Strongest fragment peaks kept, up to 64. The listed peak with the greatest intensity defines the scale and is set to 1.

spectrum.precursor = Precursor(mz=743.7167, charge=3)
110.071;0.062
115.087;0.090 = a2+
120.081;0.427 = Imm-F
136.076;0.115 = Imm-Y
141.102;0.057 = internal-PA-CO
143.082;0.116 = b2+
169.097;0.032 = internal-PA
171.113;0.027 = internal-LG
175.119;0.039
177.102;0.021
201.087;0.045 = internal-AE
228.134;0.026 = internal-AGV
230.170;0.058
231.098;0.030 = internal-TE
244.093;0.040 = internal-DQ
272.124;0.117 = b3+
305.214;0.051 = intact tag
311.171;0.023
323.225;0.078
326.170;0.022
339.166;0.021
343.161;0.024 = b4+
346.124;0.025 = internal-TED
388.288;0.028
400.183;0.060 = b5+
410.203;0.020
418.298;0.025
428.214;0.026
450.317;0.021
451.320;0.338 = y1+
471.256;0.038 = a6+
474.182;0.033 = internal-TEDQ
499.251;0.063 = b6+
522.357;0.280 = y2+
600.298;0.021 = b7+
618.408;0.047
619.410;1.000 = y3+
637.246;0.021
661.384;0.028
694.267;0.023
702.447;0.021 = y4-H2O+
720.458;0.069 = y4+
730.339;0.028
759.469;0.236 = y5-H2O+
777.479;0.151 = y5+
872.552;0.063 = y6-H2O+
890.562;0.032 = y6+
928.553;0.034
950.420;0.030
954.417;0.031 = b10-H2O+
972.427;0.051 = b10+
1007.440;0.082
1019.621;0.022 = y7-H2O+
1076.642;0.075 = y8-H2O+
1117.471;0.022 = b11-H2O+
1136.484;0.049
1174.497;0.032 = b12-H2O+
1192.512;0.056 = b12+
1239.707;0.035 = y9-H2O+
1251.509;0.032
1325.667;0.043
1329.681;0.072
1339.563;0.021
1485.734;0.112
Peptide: AAEAGVTEDQYGFLGTPAK[TMTpro], 0.99
Chemical formula: C93[13C]7H154N22[15N]2O33
Error: -0.1 ppm
Explained intensity: 79%
Bonds covered: 14 of 18
Protein's organism: Rattus norvegicus
Neutral mass: 2228.128 Da
Residues whose order the peaks leave open: E8-Q10, Y11-G12

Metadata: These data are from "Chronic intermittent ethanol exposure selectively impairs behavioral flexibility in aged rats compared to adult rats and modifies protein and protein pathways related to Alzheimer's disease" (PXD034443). The sample is from Rattus norvegicus. Conditions of this sample: material: hippocampus; time: young adult (8 weeks old at start); tmt mix: ethanol gavage and water gavage rats; fraction: 15. Proteins were proteolysed with trypsin. The peptides were measured on Q Exactive HF.